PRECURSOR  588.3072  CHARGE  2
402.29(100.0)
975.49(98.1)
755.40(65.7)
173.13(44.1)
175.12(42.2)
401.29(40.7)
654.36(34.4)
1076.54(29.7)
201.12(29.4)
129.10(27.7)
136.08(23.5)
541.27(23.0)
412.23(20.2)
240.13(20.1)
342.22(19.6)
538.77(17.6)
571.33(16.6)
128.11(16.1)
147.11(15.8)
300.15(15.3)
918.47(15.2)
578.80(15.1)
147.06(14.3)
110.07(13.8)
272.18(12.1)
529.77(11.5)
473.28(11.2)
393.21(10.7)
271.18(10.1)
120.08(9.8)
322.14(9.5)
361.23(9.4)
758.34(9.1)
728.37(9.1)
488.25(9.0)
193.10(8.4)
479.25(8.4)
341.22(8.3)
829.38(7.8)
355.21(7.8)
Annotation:
  147.11 y1
  355.21 y3
  412.23 y4
  541.27 y5
  654.36 y6
  755.40 y7
  918.47 y8
  975.49 y9
  488.25 y9++
  1076.54 y10
  538.77 y10++
  201.12 b2
  129.10 y1-H2O
  479.25 y9-H2O++
  529.77 y10-H2O++
  240.13 b3-H2O
  173.13 a2
  300.15 internal LEG
  322.14 internal TGY
  110.07 imm H
  136.08 imm Y
Interpretation: VTGYTLEGHAK (99%)
Calculated monoisotopic mass: 1174.5982 Da
Precursor mass error: +1.4 ppm
Share of listed intensity explained: 59%
Bond coverage: 9 of 10
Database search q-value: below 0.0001
Species: Akkermansia muciniphila
Observed mass: 1174.600 Da
Order not shown by the fragments: H9-A10

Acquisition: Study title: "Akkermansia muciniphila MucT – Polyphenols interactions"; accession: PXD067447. Organism of origin: Akkermansia muciniphila ATCC BAA-835. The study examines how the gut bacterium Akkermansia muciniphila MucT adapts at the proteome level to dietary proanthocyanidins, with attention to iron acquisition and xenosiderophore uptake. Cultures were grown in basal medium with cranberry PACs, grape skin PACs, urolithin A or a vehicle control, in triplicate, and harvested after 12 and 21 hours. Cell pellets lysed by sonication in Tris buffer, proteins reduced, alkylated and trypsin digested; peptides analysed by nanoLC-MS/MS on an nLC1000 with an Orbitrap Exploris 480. Conditions of this sample: strain: MucT (ATCC BAA-835); material: cells; medium: basal medium; treatment: vehicle control; time: 12 h. Digested with trypsin. Spectra were recorded on Orbitrap Exploris 480 using HCD fragmentation.